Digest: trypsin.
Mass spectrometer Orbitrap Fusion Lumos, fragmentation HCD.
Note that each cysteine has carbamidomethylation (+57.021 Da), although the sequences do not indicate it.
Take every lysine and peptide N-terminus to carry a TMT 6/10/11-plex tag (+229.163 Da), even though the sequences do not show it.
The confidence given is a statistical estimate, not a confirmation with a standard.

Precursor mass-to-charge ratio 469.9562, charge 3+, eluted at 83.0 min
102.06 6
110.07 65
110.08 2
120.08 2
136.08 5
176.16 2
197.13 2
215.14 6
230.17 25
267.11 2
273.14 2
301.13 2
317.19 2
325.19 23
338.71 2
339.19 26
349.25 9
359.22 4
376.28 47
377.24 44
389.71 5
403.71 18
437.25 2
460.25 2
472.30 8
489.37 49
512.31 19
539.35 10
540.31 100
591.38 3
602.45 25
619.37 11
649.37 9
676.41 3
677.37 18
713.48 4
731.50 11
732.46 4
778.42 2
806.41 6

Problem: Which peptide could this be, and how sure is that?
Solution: FYHELLK
How sure: 99%

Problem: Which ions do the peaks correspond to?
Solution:
m/z 540.31: b2
m/z 110.07: H immonium
m/z 489.37: y2
m/z 376.28: y1
m/z 377.24: b1
m/z 339.19: b3²⁺
m/z 230.17: cleaved tag
m/z 602.45: y3
m/z 512.31: a2
m/z 403.71: b4²⁺
m/z 677.37: b3
m/z 731.50: y4
m/z 349.25: a1
m/z 649.37: a3
m/z 806.41: b4
m/z 102.06: E immonium
m/z 136.08: Y immonium
m/z 713.48: y4-H2O
m/z 120.08: F immonium
m/z 460.25: b5²⁺
m/z 301.13: int. YH
m/z 778.42: a4
m/z 267.11: int. HE
m/z 273.14: int. YH-CO